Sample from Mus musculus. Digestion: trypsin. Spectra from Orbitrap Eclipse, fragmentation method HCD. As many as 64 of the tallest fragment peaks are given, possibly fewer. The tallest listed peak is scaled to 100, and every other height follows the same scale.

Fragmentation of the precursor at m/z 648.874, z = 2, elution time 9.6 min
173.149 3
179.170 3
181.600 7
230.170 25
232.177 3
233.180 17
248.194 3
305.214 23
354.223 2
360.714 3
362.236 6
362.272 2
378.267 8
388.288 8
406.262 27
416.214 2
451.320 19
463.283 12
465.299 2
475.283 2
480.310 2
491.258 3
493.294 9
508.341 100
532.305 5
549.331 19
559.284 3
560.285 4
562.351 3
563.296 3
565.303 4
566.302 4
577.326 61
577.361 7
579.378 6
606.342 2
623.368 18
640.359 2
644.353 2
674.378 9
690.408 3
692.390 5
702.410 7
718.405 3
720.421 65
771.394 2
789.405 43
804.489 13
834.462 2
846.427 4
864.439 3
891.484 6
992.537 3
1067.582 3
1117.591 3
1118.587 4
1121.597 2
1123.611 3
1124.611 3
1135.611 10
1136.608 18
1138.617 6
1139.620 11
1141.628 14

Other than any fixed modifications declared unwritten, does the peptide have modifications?
Yes, a TMTpro tag on the N-terminus, deamidation on N5 and a TMTpro tag on K7.

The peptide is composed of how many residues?
A total of 7 residues.

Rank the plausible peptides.
[+304.2071]-TGNPN[+0.9840]GK[+304.2071]
Estimated confidence: 99%

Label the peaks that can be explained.
mz,ion
305.214,intact tag
360.714,y4^2
378.267,a1
406.262,b1
451.320,y1
463.283,b2
508.341,y2
549.331,a3
577.326,b3
606.342,y3-NH3
623.368,y3
640.359,precursor-NH3^2
674.378,b4
702.410,y4-H2O
720.421,y4
771.394,b5-H2O
789.405,b5
834.462,y5
846.427,b6
891.484,y6

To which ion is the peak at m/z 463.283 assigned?
The peak at m/z 463.283 is assigned to b2, which represents the first 2 residues (TG), charge 1+.

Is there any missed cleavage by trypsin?
Zero missed sites.

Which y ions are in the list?
y1, y2, y3, y4, y5 and y6.

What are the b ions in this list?
b1, b2, b3, b4, b5 and b6.